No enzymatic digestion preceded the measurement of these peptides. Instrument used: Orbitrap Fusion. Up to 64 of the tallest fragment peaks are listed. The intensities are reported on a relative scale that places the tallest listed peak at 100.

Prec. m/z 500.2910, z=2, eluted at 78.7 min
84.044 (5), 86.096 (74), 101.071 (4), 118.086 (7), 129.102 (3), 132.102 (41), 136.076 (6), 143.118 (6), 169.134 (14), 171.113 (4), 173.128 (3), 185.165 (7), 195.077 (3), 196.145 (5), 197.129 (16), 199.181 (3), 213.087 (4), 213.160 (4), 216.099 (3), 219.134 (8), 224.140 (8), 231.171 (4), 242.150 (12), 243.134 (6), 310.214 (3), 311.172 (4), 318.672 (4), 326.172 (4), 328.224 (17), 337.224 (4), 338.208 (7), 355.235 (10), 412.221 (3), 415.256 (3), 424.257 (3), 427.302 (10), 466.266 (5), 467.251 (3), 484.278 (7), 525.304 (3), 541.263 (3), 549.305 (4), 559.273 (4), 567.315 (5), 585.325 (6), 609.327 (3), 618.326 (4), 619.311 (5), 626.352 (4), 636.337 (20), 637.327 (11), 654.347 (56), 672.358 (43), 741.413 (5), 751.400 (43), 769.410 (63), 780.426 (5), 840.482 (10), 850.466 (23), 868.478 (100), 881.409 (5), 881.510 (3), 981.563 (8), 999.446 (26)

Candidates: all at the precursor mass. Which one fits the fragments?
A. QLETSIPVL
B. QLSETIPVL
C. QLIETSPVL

QLIETSPVL (C).

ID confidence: 99%
Fragment matches:
- b8, 868.478
- imm L/I, 86.096
- b7, 769.410
- b6-H2O, 654.347
- b7-H2O, 751.400
- b6, 672.358
- y1, 132.102
- b8-H2O, 850.466
- y3, 328.224
- internal PV, 197.129
- internal PV-CO, 169.134
- b2, 242.150
- a8, 840.482
- b3, 355.235
- b2-H2O, 224.140
- b3-NH3, 338.208
- b4, 484.278
- b5, 585.325
- internal IE, 243.134
- b4-H2O, 466.266
- a7, 741.413
- imm E-H2O, 84.044
- b5-H2O, 567.315
- b3-H2O, 337.224
- a1, 101.071
- y2, 231.171
- y2-H2O, 213.160
- y3-H2O, 310.214
- b4-NH3, 467.251
- y4, 415.256